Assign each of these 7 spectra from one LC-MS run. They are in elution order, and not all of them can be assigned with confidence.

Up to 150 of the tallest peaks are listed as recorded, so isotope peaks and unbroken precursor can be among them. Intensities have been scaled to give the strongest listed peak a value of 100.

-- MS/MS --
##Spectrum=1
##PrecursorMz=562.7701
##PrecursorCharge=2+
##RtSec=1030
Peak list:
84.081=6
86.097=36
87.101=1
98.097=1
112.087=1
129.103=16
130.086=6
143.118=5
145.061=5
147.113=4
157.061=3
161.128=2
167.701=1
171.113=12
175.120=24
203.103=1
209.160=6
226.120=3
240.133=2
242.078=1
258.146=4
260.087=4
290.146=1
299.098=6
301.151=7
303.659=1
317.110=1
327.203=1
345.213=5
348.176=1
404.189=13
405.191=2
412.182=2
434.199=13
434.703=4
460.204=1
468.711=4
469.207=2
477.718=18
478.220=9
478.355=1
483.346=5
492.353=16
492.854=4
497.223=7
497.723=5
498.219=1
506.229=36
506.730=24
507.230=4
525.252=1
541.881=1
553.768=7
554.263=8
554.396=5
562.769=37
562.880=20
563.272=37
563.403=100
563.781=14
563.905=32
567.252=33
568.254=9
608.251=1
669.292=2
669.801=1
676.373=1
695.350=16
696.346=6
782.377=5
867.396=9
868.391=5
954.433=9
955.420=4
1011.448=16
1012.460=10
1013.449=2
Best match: IGSD(+57.02)KYNDR
ID confidence: 0.75
Assigned peaks: 84.081 -> K-NH3 immonium | 86.097 -> L/I immonium | 87.101 -> L/I immonium isotope | 112.087 -> R-NH3 immonium | 143.118 -> a2 | 145.061 -> internal GS | 171.113 -> b2 | 175.120 -> y1 | 240.133 -> b3-H2O | 242.078 -> internal SD(+57.02)-H2O | 258.146 -> b3 | 260.087 -> internal SD(+57.02) | 290.146 -> y2 | 299.098 -> internal GSD(+57.02)-H2O | 301.151 -> internal D(+57.02)K | 317.110 -> internal GSD(+57.02) | 348.176 -> y5++ | 404.189 -> y3 | 405.191 -> y3 isotope | 412.182 -> b4-H2O | 434.199 -> y6++ | 434.703 -> y6++ isotope | 468.711 -> y7-H2O++ | 469.207 -> y7-NH3++ | 477.718 -> y7++ | 478.220 -> y7++ isotope | 497.223 -> y8-H2O++ | 497.723 -> y8-H2O++ isotope | 506.229 -> y8++ | 506.730 -> y8++ isotope | 507.230 -> y8++ 2nd isotope | 553.768 -> precursor-H2O++ | 554.263 -> precursor-NH3++ | 562.769 -> precursor++ | 563.272 -> precursor++ isotope | 567.252 -> y4 | 568.254 -> y4 isotope | 695.350 -> y5 | 867.396 -> y6 | 954.433 -> y7 | 1011.448 -> y8 | 1012.460 -> y8 isotope

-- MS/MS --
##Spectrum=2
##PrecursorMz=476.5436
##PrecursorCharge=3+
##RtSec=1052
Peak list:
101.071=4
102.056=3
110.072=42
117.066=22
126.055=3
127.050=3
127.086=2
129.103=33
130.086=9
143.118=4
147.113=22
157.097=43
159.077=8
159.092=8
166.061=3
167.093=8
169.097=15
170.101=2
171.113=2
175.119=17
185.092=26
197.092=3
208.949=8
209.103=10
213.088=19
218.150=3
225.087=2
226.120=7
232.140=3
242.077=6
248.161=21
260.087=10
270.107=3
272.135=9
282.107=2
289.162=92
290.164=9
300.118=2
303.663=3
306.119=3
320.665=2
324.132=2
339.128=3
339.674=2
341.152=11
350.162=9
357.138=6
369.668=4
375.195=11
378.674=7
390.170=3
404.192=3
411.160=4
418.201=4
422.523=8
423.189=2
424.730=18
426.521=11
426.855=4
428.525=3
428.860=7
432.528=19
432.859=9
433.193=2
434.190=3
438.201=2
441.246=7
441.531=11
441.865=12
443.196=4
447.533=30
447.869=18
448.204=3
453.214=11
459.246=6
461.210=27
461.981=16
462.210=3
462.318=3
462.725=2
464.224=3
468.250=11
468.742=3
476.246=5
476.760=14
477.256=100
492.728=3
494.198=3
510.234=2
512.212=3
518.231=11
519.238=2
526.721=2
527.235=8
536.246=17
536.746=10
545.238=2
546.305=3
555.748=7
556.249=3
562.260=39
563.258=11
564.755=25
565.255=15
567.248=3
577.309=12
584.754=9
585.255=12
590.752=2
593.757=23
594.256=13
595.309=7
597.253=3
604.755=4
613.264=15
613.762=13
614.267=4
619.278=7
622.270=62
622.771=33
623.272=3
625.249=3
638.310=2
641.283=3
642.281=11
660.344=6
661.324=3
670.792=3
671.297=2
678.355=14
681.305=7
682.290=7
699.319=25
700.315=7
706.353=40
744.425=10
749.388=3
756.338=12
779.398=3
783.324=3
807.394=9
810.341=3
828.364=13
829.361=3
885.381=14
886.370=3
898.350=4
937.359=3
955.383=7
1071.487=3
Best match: SPDGSVE(+57.02)HTGDNR
ID confidence: 0.60
Next best: SPDGSVEH(+57.02)TGDNR 0.05; SPDGSVEHTGD(+57.02)NR 0.05
Assigned peaks under the best match: 110.072 -> H immonium | 157.097 -> a2 | 159.077 -> internal TG | 175.119 -> y1 | 185.092 -> b2 | 213.088 -> internal PD | 242.077 -> internal DGS-H2O | 260.087 -> internal DGS | 270.107 -> internal PDG | 272.135 -> y2-NH3 | 282.107 -> b3-H2O | 289.162 -> y2 | 290.164 -> y2 isotope | 300.118 -> b3 | 306.119 -> internal E(+57.02)H-H2O | 324.132 -> internal E(+57.02)H | 339.128 -> b4-H2O | 350.162 -> y6++ | 357.138 -> b4 | 404.192 -> y3 | 411.160 -> internal HTGD | 434.190 -> y7-H2O++ | 443.196 -> y7++ | 447.533 -> y12+++ | 447.869 -> y12+++ isotope | 448.204 -> y12+++ 2nd isotope | 461.210 -> y4 | 462.210 -> y4 isotope | 492.728 -> y8++ | 510.234 -> internal SVE(+57.02)H | 527.235 -> y9-H2O++ | 536.246 -> y9++ | 536.746 -> y9++ isotope | 545.238 -> y5-NH3 | 555.748 -> y10-H2O++ | 556.249 -> y10-H2O++ isotope | 562.260 -> y5 | 563.258 -> y5 isotope | 564.755 -> y10++ | 565.255 -> y10++ isotope | 613.264 -> y11-H2O++ | 613.762 -> y11-H2O++ isotope | 614.267 -> y11-H2O++ 2nd isotope | 622.270 -> y11++ | 622.771 -> y11++ isotope | 623.272 -> y11++ 2nd isotope | 670.792 -> y12++ | 671.297 -> y12++ isotope | 681.305 -> y6-H2O | 682.290 -> y6-NH3 | 699.319 -> y6 | 885.381 -> y7 | 1071.487 -> y9

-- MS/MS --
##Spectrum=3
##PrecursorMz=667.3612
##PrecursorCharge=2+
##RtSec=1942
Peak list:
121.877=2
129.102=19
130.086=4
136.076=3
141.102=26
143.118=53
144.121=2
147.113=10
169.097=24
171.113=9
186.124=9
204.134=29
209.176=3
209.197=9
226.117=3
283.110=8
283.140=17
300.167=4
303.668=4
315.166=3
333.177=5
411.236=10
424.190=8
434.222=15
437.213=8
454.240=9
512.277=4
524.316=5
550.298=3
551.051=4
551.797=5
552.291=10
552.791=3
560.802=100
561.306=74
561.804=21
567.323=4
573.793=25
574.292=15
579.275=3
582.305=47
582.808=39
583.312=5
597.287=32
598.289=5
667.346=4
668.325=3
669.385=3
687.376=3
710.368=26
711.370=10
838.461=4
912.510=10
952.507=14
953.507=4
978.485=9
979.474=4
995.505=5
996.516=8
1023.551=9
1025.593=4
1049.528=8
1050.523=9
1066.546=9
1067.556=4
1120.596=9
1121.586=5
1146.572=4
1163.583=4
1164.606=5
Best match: not identified

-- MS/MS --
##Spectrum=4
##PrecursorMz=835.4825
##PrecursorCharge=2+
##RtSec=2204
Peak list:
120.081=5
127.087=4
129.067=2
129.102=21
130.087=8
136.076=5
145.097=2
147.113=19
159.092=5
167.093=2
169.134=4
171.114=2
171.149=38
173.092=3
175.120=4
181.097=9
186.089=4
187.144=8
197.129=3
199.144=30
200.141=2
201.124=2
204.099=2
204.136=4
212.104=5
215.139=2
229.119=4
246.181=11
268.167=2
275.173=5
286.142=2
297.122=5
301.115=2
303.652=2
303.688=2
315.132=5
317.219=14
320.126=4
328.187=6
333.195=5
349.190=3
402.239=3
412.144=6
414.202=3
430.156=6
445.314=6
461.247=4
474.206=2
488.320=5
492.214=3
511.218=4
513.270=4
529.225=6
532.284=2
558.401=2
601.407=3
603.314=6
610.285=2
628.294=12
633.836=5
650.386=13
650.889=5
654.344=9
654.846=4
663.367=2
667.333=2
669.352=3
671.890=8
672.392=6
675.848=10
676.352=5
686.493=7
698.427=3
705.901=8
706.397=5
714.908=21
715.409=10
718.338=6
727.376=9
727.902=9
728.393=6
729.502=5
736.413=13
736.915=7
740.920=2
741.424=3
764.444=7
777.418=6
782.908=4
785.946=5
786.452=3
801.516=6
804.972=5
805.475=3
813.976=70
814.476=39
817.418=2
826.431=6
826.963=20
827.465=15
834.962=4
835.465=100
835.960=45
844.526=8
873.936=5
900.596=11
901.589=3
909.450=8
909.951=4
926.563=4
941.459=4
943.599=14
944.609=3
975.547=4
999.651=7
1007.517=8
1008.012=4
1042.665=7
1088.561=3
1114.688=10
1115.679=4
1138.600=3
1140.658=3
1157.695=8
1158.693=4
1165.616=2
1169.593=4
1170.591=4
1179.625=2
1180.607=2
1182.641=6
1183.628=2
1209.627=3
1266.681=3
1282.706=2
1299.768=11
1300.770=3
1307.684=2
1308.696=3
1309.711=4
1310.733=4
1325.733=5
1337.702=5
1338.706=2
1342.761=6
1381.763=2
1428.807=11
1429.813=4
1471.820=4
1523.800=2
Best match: VVEGQDVVDKIK(+57.02)GVK
ID confidence: 0.70
Assigned peaks: 129.102 -> y1-H2O | 130.087 -> y1-NH3 | 147.113 -> y1 | 171.149 -> a2 | 199.144 -> b2 | 246.181 -> y2 | 286.142 -> internal VEG | 297.122 -> internal EGQ-H2O | 301.115 -> internal GQD | 315.132 -> internal EGQ | 328.187 -> b3 | 414.202 -> internal VEGQ | 430.156 -> internal EGQD | 488.320 -> y4 | 513.270 -> b5 | 601.407 -> y5 | 610.285 -> b6-H2O | 628.294 -> b6 | 671.890 -> y12++ | 672.392 -> y12++ isotope | 727.902 -> y13-NH3++ | 729.502 -> y6 | 736.413 -> y13++ | 736.915 -> y13++ isotope | 785.946 -> y14++ | 786.452 -> y14++ isotope | 826.431 -> b8 | 826.963 -> precursor-NH3++ | 827.465 -> precursor-NH3++ isotope | 844.526 -> y7 | 926.563 -> y8-NH3 | 941.459 -> b9 | 943.599 -> y8 | 944.609 -> y8 isotope | 1042.665 -> y9 | 1140.658 -> y10-NH3 | 1157.695 -> y10 | 1158.693 -> y10 isotope | 1165.616 -> b11-NH3 | 1182.641 -> b11 | 1325.733 -> y12-NH3 | 1342.761 -> y12 | 1471.820 -> y13

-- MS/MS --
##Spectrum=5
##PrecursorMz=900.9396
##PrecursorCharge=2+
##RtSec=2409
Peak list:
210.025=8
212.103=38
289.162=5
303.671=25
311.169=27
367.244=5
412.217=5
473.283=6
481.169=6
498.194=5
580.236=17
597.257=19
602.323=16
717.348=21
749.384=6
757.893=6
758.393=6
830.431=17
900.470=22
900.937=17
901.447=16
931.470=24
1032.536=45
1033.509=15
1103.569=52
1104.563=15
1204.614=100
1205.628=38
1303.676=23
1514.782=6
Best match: no peptide assigned

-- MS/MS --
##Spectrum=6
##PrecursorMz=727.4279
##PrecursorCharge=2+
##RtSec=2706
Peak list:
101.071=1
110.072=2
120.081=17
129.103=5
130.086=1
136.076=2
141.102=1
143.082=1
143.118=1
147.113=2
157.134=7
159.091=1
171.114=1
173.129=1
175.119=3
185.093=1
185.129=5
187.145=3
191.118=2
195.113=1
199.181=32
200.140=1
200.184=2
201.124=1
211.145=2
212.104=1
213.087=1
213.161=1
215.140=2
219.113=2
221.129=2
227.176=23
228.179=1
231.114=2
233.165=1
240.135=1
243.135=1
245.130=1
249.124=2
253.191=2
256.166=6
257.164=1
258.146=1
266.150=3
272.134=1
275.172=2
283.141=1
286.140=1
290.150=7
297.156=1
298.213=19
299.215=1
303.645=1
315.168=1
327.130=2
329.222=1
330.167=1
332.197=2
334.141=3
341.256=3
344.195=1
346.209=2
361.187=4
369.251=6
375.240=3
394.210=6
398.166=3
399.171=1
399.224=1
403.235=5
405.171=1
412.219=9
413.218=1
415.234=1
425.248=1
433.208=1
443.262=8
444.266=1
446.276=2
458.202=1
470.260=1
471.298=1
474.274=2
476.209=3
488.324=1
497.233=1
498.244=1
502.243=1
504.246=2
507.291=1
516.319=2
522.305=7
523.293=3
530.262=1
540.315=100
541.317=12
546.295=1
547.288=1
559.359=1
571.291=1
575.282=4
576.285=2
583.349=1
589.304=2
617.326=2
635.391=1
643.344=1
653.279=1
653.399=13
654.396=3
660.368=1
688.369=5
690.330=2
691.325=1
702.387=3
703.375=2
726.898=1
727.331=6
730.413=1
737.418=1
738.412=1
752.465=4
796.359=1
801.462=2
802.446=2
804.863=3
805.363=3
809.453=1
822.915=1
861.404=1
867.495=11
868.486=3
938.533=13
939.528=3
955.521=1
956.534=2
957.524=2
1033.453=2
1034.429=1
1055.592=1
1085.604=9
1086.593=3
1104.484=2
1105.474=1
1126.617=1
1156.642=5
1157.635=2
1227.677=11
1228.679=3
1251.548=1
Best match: not identified

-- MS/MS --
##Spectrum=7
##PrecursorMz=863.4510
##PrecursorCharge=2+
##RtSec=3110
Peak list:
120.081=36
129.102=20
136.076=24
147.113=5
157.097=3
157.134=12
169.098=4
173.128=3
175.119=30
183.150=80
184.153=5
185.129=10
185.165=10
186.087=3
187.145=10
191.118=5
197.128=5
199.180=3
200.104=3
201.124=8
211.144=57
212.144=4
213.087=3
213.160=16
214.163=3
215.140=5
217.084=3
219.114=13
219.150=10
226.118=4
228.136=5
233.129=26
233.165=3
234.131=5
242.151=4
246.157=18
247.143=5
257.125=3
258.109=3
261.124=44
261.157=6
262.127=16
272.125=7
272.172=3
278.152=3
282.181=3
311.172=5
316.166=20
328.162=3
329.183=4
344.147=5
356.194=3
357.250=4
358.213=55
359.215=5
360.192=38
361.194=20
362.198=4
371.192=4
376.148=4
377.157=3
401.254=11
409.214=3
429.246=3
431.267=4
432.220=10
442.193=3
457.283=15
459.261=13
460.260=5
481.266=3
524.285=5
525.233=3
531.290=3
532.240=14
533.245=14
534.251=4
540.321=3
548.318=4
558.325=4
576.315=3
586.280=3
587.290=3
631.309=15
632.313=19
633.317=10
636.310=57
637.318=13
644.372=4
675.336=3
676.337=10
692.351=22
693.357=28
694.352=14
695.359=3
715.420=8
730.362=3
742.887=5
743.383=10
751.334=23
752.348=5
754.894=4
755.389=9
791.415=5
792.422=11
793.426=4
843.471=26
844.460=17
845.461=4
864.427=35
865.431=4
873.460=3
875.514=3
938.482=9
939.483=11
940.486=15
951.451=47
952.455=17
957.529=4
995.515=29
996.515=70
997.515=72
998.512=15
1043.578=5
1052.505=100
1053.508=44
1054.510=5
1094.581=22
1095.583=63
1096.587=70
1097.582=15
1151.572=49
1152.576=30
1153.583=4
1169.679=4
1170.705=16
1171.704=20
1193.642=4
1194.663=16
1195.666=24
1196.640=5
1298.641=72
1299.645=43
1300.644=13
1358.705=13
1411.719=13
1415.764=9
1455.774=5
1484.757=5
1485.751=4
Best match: VGDPYVVGFVPWYAR with an M+1 precursor
ID confidence: 0.99
Monoisotopic mass: 1723.8722 Da; Cleavages seen: 11 of 14; Residues the ladder does not order: V1-G2, P4-Y5, P11-W12
Assigned peaks: 120.081 -> F immonium | 129.102 -> a2 | 136.076 -> Y immonium | 157.097 -> b2 | 175.119 -> y1 | 246.157 -> y2 | 272.125 -> b3 | 409.214 -> y3 | 532.240 -> b5 | 533.245 -> b5 isotope | 534.251 -> b5 2nd isotope | 631.309 -> b6 | 632.313 -> b6 isotope | 633.317 -> b6 2nd isotope | 675.336 -> y5-NH3 | 676.337 -> y5-NH3 isotope | 692.351 -> y5 | 693.357 -> y5 isotope | 791.415 -> y6 | 792.422 -> y6 isotope | 793.426 -> y6 2nd isotope | 938.482 -> y7 | 939.483 -> y7 isotope | 995.515 -> y8 | 996.515 -> y8 isotope | 997.515 -> y8 2nd isotope | 998.512 -> y8 3rd isotope | 1094.581 -> y9 | 1095.583 -> y9 isotope | 1096.587 -> y9 2nd isotope | 1097.582 -> y9 3rd isotope | 1193.642 -> y10 | 1298.641 -> b12-H2O | 1299.645 -> b12-H2O isotope | 1300.644 -> b12-H2O 2nd isotope

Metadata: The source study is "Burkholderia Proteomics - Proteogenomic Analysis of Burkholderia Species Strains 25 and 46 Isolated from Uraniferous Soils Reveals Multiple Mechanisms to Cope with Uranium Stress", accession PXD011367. The sample analysed here came from Burkholderia sp. H5.7(2011). Sample conditions: strain: SRS-46; genome: SAMN08567954; material: cells; treatment: untreated (no uranium); dose: 0 µM uranium; time: 1 day; medium: 4 M medium with 0.04% yeast extract. The digest was prepared with trypsin. Mass spectrometer: Q Exactive.